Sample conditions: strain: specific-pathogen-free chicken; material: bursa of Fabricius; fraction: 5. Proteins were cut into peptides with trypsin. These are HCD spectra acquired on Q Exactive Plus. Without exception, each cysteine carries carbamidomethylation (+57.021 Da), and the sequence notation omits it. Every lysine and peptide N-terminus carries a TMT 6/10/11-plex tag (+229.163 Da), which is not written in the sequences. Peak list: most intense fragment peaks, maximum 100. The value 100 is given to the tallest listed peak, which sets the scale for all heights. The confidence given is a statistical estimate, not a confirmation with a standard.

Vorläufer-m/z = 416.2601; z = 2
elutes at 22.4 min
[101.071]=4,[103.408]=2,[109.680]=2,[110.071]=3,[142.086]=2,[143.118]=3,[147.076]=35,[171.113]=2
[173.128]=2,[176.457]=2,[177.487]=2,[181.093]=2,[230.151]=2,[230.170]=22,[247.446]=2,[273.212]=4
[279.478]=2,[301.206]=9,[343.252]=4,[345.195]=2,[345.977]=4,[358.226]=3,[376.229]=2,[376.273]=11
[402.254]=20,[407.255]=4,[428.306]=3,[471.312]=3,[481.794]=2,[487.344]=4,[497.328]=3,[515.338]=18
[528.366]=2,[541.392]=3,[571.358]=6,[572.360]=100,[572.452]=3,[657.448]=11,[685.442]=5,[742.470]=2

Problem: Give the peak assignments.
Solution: 572.36 (b4), 147.08 (y2), 230.17 (cleaved tag), 402.25 (b2), 515.34 (b3), 657.45 (a5), 301.21 (b1), 685.44 (b5), 487.34 (a3), 407.26 (precursor-H2O²⁺), 273.21 (a1), 143.12 (int LG-CO), 497.33 (b3-H2O), 742.47 (b6), 171.11 (int LG)

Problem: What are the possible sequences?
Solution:
* ATLGIGA	0.99

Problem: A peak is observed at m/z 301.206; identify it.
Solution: The ion b1 accounts for m/z 301.206: the first residue (A), charge 1+.

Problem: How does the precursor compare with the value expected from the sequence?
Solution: The calculated value is m/z 416.2605, and the resulting error is -1.0 ppm.